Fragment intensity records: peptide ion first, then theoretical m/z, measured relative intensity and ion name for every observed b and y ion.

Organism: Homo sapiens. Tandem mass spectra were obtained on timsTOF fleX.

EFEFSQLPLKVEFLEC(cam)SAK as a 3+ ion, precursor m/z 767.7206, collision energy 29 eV
    605.810:46 = y10++
    662.352:47 = y11++
    978.457:43 = b8
    998.990:100 = b16++
    1042.506:42 = b17++
    1078.024:75 = b18++
    1086.556:83 = y18++
    1210.614:19 = y10

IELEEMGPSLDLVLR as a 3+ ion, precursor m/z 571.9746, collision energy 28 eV
    500.355:48 = y4
    615.382:100 = y5
    802.365:81 = b7
    815.499:77 = y7
    912.551:67 = y8

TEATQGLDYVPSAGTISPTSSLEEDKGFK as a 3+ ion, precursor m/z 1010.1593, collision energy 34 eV
    302.135:87 = b3
    701.346:95 = b7
    712.849:100 = y13++
    816.373:74 = b8
    975.986:42 = y19++
    979.437:66 = b9
    1164.566:35 = y22++
    1313.648:55 = y25++
    1364.172:69 = y26++